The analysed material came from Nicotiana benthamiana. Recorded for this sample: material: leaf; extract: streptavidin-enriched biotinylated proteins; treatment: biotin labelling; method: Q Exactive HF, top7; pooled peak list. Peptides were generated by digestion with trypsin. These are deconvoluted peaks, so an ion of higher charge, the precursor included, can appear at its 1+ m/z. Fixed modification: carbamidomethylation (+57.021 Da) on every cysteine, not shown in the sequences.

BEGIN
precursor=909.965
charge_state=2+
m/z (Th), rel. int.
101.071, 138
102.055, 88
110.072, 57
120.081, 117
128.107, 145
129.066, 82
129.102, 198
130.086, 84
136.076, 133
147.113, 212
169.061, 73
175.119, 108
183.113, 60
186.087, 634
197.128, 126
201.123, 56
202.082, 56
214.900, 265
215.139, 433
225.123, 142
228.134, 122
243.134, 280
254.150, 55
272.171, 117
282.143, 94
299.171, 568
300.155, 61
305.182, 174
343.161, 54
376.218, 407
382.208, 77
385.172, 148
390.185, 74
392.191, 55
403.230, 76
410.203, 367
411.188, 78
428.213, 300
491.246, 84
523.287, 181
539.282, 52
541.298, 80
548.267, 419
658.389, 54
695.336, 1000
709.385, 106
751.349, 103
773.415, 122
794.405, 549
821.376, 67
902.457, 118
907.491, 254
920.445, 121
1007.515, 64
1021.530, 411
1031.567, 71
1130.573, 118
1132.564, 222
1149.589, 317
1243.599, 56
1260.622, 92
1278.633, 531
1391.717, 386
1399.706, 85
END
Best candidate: EIGQLEQNLVFGDAGTK, 0.99
PTMs: none | Formula: C79H127N21O28 | Cleavages seen: 14 of 16 | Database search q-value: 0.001 | Order not fixed by the main ion series: E1-I2, G15-T16
Assigned peaks:
695.336 y(7)
186.087 internal GQ
299.171 internal IGQ
794.405 y(8)
1278.633 y(12)
215.139 a(2)
548.267 y(6)
1021.530 y(10)
376.218 y(4)
1391.717 y(13)
410.203 b(4)-H2O
1149.589 y(11)
428.213 b(4)
243.134 b(2)
907.491 y(9)
1132.564 y(11)-NH3
147.113 y(1)
129.102 y(1)-H2O
523.287 b(5)-H2O
305.182 y(3)
225.123 b(2)-H2O
101.071 Imm-Q
228.134 internal NL
120.081 Imm-F
282.143 b(3)-H2O
1260.622 y(12)-H2O
102.055 a(1)
491.246 y(5)
130.086 y(1)-NH3
129.066 internal AG
541.298 b(5)
411.188 b(4)-NH3
1007.515 b(9)-H2O
300.155 b(3)